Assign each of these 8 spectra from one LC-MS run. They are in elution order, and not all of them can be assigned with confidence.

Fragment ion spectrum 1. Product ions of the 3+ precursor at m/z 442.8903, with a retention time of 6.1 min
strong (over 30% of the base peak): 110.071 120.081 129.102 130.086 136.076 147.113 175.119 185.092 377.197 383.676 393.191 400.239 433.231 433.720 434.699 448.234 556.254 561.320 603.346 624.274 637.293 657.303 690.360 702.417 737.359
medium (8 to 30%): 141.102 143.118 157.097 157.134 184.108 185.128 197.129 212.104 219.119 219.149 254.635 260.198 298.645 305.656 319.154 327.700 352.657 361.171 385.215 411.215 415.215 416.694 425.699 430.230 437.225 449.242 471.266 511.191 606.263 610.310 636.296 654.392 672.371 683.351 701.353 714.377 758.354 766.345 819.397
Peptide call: KNH[Carbamidomethyl]AEELAAMR, 70%
Assigned peaks: y(1) (175.119); y(3) (377.197); y(4) (448.234); y(5) (561.320); y(6) (690.360); y(7) (819.397); b(3) (437.225); b(3)^2 (219.119); b(4)^2 (254.635); b(5)^2 (319.154); b(6) (766.345); b(6)^2 (383.676); imm. H (110.071)

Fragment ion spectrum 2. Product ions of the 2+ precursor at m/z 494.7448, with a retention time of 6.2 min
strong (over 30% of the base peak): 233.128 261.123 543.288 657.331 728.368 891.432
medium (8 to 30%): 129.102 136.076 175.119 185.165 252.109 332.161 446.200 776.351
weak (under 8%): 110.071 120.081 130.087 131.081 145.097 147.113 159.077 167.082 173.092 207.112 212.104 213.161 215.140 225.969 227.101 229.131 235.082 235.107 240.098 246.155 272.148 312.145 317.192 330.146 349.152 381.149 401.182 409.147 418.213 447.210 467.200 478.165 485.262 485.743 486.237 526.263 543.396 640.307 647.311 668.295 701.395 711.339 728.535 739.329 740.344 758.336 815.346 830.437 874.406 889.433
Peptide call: PYANPEAAR, 99%
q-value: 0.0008
Assigned peaks: y(1) (175.119); y(2) (246.155); y(3) (317.192); y(5) (543.288); y(5)^2 (272.148); y(6) (657.331); y(7) (728.368); y(8) (891.432); b(2) (261.123); b(3) (332.161); b(4) (446.200); y(2)-17 (229.131); y(5)-17 (526.263); y(6)-17 (640.307); y(7)-17 (711.339); y(8)-17 (874.406); a(2) (233.128); precursor-18^2 (485.743); precursor-17^2 (486.237); int(YA-28) (207.112); int(NP) (212.104); int(PE) (227.101); int(YA) (235.107); int(YAN) (349.152); imm. Y (136.076)

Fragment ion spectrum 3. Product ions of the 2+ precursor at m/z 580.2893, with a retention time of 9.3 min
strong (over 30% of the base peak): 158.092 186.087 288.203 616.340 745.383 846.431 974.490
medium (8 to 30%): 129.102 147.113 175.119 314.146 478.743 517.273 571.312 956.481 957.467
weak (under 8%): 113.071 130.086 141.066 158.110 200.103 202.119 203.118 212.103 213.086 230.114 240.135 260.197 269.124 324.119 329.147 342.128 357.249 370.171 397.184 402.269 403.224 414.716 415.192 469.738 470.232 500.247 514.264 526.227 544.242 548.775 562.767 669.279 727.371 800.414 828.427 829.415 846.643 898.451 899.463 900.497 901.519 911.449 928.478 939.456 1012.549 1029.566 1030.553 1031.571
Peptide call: [Carbamidomethyl]-GAQTEVNDLR, 70%
Assigned peaks: y(1) (175.119); y(2) (288.203); y(4) (517.273); y(5) (616.340); y(6) (745.383); y(7) (846.431); y(8) (974.490); b(2) (186.087); b(3) (314.146); b(4) (415.192); b(5) (544.242); y(4)-17 (500.247); y(6)-18 (727.371); y(7)-18 (828.427); y(7)-18^2 (414.716); y(8)-18 (956.481); y(8)-17 (957.467); y(8)-18^2 (478.743); y(9)-18^2 (514.264); b(4)-18 (397.184); b(5)-18 (526.227); a(2) (158.092); int(AQ) (200.103); int(QT-28) (202.119); int(QT-18) (212.103); int(QT) (230.114); int(VND) (329.147)

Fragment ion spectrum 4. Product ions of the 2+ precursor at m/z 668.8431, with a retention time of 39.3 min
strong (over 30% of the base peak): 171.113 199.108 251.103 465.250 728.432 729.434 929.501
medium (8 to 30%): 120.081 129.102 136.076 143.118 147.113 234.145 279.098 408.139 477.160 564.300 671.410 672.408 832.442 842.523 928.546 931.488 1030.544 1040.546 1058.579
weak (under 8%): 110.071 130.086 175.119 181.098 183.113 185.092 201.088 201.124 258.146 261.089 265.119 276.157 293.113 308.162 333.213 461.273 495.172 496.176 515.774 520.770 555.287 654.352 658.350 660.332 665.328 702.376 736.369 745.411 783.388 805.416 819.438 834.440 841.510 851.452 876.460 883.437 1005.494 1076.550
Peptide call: DYESLGPLQVSK with an M+1 precursor, 99%
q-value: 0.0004
Assigned peaks: y(1) (147.113); y(2) (234.145); y(3) (333.213); y(4) (461.273); y(6) (671.410); y(7) (728.432); y(8) (841.510); y(9) (928.546); b(2) (279.098); b(3) (408.139); b(4) (495.172); y(1)-18 (129.102); y(1)-17 (130.086); b(2)-18 (261.089); b(4)-18 (477.160); a(2) (251.103); int(SLG) (258.146); imm. Y (136.076); y(6) 13C (672.408); y(7) 13C (729.434)

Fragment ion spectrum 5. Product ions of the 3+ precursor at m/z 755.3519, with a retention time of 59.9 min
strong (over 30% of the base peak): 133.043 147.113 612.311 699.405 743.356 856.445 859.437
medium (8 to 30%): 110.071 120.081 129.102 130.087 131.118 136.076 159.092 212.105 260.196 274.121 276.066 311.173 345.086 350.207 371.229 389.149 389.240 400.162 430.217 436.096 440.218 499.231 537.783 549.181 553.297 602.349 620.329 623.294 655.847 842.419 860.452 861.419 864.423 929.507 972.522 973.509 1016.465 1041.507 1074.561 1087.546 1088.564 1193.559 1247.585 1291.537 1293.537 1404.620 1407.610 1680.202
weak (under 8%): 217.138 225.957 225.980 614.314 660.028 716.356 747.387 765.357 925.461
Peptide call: FHDVLMLC[Carbamidomethyl]C[Carbamidomethyl]DLC[Carbamidomethyl]PNVEIK with an M+1 precursor, 99%
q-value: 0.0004
Assigned peaks: y(1) (147.113); y(2) (260.196); y(3) (389.240); y(5) (602.349); y(6) (699.405); y(6)^2 (350.207); y(7) (859.437); y(7)^2 (430.217); y(8) (972.522); y(9) (1087.546); y(10) (1247.585); y(11) (1407.610); b(3) (400.162); b(4) (499.231); b(5) (612.311); b(6) (743.356); b(7) (856.445); b(8) (1016.465); b(10) (1291.537); b(11) (1404.620); y(1)-18 (129.102); y(1)-17 (130.087); y(3)-18 (371.229); y(7)-17 (842.419); int(PN) (212.105); int(LC[Carbamidomethyl]) (274.121); int(C[Carbamidomethyl]D) (276.066); int(PNV) (311.173); int(C[Carbamidomethyl]DL) (389.149); int(C[Carbamidomethyl]C[Carbamidomethyl]D) (436.096); int(PNVE) (440.218); int(LC[Carbamidomethyl]C[Carbamidomethyl]D) (549.181); int(PNVEI) (553.297); imm. H (110.071); imm. F (120.081); imm. C(cam) (133.043)

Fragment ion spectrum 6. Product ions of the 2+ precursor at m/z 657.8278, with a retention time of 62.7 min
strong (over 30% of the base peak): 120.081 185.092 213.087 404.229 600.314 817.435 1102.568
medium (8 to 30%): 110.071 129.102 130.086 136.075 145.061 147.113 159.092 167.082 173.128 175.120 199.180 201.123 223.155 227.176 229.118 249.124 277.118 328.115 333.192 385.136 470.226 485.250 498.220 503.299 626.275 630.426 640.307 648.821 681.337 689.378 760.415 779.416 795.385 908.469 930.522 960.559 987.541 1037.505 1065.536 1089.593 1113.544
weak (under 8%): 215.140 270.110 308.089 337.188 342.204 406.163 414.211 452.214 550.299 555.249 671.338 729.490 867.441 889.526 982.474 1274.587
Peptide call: DPN[Deamidated]GIGAWVAWK, 99%
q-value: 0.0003
Assigned peaks: y(1) (147.113); y(2) (333.192); y(3) (404.229); y(4) (503.299); y(5) (689.378); y(6) (760.415); y(7) (817.435); y(8) (930.522); y(9) (987.541); y(10) (1102.568); y(11)^2 (600.314); b(2) (213.087); b(3) (328.115); b(4) (385.136); b(5) (498.220); b(7) (626.275); y(1)-18 (129.102); y(1)-17 (130.086); a(2) (185.092); a(5) (470.226); precursor-18^2 (648.821); int(PN[Deamidated]G) (270.110); int(GAWV) (414.211); imm. W (159.092)

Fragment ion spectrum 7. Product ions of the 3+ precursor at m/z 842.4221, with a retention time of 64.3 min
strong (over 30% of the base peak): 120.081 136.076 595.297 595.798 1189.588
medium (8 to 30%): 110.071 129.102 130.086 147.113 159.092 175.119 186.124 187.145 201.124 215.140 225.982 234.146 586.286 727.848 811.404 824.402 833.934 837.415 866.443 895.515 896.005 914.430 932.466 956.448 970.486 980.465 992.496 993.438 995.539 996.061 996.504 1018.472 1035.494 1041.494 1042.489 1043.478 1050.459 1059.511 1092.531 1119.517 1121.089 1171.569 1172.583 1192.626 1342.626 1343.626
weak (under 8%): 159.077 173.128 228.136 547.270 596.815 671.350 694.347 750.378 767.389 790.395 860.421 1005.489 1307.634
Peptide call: TLMSAEANLAGLYPPSGQQVFDSK with an M+1 precursor, 90%
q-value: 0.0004
Assigned peaks: y(1) (147.113); y(2) (234.146); y(5) (595.297); y(10) (1092.531); y(11) (1189.588); b(2) (215.140); b(11) (1059.511); b(12) (1172.583); y(1)-18 (129.102); y(1)-17 (130.086); y(11)-18 (1171.569); y(11)-18^2 (586.286); b(9)-17 (914.430); b(11)-18 (1041.494); b(11)-17 (1042.489); a(2) (187.145); int(SA) (159.077); int(NL) (228.136); imm. F (120.081); imm. Y (136.076)

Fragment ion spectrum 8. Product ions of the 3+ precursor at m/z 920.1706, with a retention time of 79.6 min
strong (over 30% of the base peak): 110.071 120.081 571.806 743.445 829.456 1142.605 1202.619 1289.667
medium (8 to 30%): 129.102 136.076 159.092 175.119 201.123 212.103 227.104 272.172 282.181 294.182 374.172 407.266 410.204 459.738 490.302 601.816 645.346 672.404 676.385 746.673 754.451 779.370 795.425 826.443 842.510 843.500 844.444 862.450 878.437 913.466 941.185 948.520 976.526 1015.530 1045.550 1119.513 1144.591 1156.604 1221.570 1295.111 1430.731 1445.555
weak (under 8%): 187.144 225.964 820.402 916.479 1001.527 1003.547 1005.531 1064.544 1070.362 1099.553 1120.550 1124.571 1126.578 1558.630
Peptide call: LSVTSSSLSPPVLTVFPPSSAELLSNK with an M+1 precursor, 60%
Assigned peaks: y(10) (1045.550); y(11) (1142.605); y(11)^2 (571.806); y(12) (1289.667); y(12)^2 (645.346); y(18)^2 (948.520); b(2) (201.123); b(9) (862.450); y(1)-18 (129.102); b(3)-18 (282.181); b(9)-18 (844.444); int(PPV) (294.182); int(PPVL) (407.266); imm. F (120.081)

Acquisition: The material is from Scophthalmus maximus. Turbot were injected intraperitoneally with PBS, live Edwardsiella piscicida EIB202, or inactivated EIB202 to test how immune stimulation changes the liver lipid droplet proteome. Liver lipid droplets were isolated 48 hours after injection and analysed by label-free quantitative proteomics. Sample details: material: liver lipid droplets; time: 48 hours post-injection; treatment: PBS injection (control). Digestion was done with trypsin. MS instrument: Q Exactive HF | fragmentation: HCD.